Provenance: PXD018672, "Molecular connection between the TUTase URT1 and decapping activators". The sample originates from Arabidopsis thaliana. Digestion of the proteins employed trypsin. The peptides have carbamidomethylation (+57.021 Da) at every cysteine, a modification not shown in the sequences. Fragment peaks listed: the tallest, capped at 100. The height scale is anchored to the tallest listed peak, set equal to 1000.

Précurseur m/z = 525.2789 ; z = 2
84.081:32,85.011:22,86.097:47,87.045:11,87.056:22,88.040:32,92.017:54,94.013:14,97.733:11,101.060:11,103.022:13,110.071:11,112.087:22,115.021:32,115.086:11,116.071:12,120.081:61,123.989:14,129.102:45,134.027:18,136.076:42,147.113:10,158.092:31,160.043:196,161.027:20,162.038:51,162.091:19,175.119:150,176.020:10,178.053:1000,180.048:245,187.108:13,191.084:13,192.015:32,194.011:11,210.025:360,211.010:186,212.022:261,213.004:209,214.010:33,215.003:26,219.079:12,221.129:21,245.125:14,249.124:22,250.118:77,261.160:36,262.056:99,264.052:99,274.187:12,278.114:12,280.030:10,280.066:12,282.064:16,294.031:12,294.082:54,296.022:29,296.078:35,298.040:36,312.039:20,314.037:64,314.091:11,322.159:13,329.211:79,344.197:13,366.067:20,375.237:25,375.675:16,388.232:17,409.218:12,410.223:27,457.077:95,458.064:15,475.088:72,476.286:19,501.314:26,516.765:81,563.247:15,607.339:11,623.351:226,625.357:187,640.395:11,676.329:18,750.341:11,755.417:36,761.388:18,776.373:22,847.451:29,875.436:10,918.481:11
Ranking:
  NYDRLNVR, probability 0.90
Modifications: none | Formula: C44H72N16O14 | Calculated mass: 1048.5414 Da | Bond coverage: 6 of 7 | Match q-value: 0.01 | Observed mass: 1048.543 Da | Order not shown by the fragments: N1-Y2
Marked peaks: immonium L/I at 86.097, a1 at 87.056, immonium D at 88.040, immonium R-NH3 at 112.087, immonium Y at 136.076, y1-NH3 at 158.092, y1 at 175.119, a2 at 250.118, y2 at 274.187, b2 at 278.114, y5²⁺ at 329.211, y3 at 388.232, y4 at 501.314, prec-NH3²⁺ at 516.765, y5-NH3 at 640.395, y6-NH3 at 755.417, b6 at 776.373, b7 at 875.436, y7-NH3 at 918.481